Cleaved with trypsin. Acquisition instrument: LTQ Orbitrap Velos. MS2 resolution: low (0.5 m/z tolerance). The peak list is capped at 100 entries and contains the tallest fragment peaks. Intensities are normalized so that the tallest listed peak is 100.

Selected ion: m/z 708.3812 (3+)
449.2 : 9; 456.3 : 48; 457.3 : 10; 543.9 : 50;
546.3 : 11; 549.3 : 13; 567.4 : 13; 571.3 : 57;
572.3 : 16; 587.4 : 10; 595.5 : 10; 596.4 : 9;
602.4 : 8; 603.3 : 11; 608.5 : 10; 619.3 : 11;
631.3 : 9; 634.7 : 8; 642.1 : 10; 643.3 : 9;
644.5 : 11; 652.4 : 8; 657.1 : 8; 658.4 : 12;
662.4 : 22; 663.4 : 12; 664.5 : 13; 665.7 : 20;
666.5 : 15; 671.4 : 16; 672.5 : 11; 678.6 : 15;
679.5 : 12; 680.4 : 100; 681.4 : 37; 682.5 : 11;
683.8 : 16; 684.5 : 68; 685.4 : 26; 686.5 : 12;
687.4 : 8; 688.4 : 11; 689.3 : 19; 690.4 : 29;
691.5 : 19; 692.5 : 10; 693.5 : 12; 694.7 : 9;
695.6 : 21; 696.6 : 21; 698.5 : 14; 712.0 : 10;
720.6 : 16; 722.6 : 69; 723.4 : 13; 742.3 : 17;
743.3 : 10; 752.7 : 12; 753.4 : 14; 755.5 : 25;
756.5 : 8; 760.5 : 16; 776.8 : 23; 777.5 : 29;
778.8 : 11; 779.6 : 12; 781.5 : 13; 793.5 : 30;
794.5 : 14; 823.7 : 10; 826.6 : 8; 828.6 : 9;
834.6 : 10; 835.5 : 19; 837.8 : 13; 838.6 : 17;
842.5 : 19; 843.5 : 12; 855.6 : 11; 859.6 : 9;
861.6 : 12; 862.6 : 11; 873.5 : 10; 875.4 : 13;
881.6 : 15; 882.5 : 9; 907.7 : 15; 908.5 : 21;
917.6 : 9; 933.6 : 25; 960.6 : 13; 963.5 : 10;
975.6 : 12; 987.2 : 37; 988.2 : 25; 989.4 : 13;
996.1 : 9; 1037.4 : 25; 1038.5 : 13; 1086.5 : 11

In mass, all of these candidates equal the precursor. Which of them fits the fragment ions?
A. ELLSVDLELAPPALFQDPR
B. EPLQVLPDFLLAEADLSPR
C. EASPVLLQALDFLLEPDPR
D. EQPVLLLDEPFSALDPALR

D, that is, EQPVLLLDEPFSALDPALR.

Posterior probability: 0.99
Explained peaks:
680.4,b6
722.6,y13 2+
684.5,y6
571.3,y5
543.9,y10 2+
456.3,y4
681.4,b6 M+1
793.5,b7
685.4,y6 M+1
933.6,y17 2+
755.5,y7
662.4,b6-H2O
908.5,b8
835.5,y15 2+
842.5,y8
720.6,b13 2+
572.3,y5 M+1
794.5,b7 M+1
549.3,b5-H2O
843.5,y8 M+1
1086.5,y10
834.6,b15 2+
608.5,y11 2+
457.3,y4 M+1
756.5,y7 M+1